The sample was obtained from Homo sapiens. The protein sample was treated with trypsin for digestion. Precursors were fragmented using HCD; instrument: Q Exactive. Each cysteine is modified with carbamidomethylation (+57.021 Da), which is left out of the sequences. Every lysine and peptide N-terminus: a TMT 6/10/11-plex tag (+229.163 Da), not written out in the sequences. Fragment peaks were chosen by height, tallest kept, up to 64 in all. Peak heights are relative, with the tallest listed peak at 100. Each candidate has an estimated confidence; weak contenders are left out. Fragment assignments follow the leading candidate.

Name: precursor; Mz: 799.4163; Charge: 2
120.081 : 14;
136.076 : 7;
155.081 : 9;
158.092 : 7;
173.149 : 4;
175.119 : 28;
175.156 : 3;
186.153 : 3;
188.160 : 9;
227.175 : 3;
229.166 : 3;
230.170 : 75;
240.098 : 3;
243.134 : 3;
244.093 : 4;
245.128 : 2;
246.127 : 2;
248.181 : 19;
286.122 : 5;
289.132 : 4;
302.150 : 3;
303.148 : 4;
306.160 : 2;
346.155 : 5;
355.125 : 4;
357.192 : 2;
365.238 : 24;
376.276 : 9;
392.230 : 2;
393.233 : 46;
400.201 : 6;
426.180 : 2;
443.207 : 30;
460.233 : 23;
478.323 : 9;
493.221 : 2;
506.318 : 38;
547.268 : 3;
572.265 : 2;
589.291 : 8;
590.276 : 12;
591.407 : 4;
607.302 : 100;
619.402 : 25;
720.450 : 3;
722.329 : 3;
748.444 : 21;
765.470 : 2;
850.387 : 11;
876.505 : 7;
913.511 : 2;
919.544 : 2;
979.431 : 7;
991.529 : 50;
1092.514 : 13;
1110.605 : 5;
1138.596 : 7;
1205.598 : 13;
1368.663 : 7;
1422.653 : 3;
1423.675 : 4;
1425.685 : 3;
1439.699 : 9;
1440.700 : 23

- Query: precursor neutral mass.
  1596.818 Da; that is (m/z − 1.00728) times 2.

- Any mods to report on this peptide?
  Nope.

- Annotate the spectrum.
  175.119 [y1 +R], 306.160 [y2 +M], 460.233 [y4 +PG], 607.302 [y5 +F], 722.329 [y6 +D], 850.387 [y7 +Q], 979.431 [y8 +E], 1092.514 [y9 +L], 1205.598 [y10 +L], 393.233 [b1 +Y], 506.318 [b2 +L], 619.402 [b3 +L], 748.444 [b4 +E], 876.505 [b5 +Q], 991.529 [b6 +D], 1138.596 [b7 +F], 158.092 [y1-NH3], 289.132 [y2-NH3], 346.155 [y3-NH3], 443.207 [y4-NH3], 590.276 [y5-NH3], 365.238 [a1], 478.323 [a2], 591.407 [a3], 720.450 [a4], 1110.605 [a7], 155.081 [int. PG], 227.175 [int. LL], 243.134 [int. LE], 244.093 [int. QD], 245.128 [int. FP], 286.122 [int. PGM], 302.150 [int. FPG], 120.081 [imm. F], 136.076 [imm. Y], 230.170 [whole tag]

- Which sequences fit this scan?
  YLLEQDFPGMR (99%)

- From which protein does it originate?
  EH domain-containing protein 3 (EHD3, Q9NZN3), residues 77 to 87 (other genes whose proteins hold it: 1).

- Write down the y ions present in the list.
  y1, y2, y4, y5, y6, y7, y8, y9 and y10.

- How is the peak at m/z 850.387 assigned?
  m/z 850.387 is assigned as y7, that is, the last 7 residues (QDFPGMR), charge 1+.